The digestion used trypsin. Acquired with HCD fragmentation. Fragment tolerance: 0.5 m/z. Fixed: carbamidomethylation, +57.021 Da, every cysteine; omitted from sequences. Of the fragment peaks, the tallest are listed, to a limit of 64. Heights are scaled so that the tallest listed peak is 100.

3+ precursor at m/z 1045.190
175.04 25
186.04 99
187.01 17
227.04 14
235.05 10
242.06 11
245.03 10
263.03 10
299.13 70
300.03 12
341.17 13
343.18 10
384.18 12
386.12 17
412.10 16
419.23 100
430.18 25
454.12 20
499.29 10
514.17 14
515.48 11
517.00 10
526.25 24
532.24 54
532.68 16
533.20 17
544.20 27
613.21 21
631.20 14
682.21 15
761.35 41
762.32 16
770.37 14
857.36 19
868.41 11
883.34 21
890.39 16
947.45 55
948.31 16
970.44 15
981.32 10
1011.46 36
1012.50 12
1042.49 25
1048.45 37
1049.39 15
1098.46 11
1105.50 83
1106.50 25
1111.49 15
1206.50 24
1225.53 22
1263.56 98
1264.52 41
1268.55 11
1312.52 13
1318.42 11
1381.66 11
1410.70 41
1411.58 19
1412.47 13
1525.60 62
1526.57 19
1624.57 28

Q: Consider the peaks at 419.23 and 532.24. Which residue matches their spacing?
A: The residue mass of leucine or isoleucine (L/I) is 113.08, which matches the gap of 113.01.

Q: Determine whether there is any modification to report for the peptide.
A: No, nothing to report.

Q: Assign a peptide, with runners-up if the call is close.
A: ANLLSPFGKNPELQVDFGTGTGEGGDIPFR [99%]

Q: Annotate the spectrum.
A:
- y3, 419.23
- b2, 186.04
- y13, 1263.56
- y11, 1105.50
- b3, 299.13
- y15, 1525.60
- y9, 947.45
- y4, 532.24
- y13 13C, 1264.52
- y14, 1410.70
- y7, 761.35
- y10, 1048.45
- y16, 1624.57
- b10, 1042.49
- y11 13C, 1106.50
- y1, 175.04
- y12, 1206.50
- y15 13C, 1526.57
- y14 13C, 1411.58
- y7 13C, 762.32
- y8, 890.39
- y9 13C, 948.31
- b4, 412.10
- y10 13C, 1049.39
- a4, 384.18
- b13, 1381.66
- b12, 1268.55
- y25^2+, 1318.42
- b5, 499.29

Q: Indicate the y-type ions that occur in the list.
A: y1, y3, y4, y7, y8, y9, y10, y11, y12, y13, y14, y15, y16 and y25.